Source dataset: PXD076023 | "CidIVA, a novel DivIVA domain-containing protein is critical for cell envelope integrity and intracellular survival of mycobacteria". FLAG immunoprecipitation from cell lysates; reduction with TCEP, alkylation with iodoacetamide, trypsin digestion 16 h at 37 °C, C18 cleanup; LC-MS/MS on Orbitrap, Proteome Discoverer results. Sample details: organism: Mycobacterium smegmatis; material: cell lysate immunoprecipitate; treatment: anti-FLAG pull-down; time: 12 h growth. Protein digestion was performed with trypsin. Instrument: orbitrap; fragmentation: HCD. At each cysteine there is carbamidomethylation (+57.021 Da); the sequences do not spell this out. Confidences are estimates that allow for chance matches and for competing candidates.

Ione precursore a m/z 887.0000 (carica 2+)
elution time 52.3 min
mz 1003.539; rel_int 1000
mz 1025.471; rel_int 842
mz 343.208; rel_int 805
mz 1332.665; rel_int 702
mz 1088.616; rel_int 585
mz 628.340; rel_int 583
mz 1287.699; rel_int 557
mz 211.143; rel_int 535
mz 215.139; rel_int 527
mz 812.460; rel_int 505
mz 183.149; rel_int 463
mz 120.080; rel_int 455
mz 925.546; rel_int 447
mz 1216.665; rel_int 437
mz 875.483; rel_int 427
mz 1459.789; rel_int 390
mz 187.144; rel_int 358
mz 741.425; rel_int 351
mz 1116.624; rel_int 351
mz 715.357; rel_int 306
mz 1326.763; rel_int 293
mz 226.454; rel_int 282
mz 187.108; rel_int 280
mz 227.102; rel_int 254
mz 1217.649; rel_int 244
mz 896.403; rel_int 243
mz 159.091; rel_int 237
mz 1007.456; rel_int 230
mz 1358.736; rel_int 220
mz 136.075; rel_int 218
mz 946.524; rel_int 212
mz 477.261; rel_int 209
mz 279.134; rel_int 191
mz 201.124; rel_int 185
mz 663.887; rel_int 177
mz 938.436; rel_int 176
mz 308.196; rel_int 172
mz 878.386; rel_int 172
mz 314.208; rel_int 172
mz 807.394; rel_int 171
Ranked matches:
#1 TLVTAAQYLALGIDPAR | 99%
Modified residues: none; Explained intensity: 42%; Measured neutral mass: 1771.985 Da; Residues the ladder does not order: T1-L2, G12-D14, P15-R17
Annotation:
136.075	immonium Y
187.144	a_2
201.124	int VT
215.139	b_2
314.208	b_3
343.208	y_3
628.340	y_6
741.425	y_7
812.460	y_8
925.546	y_9
1088.616	y_10
1216.665	y_11
1287.699	y_12
1358.736	y_13
1459.789	y_14
Apparently also in the isolation window: LADAVAEHMSPPLPLIGAGELVSTAAK, 3+, precursor 886.81. Ions: b_8 807.394, y_9 875.483, b_9 938.436, y_10 946.524, y_11 1003.539, b_10 1025.471, y_12 1116.624, y_14 1326.763, b_13 1332.665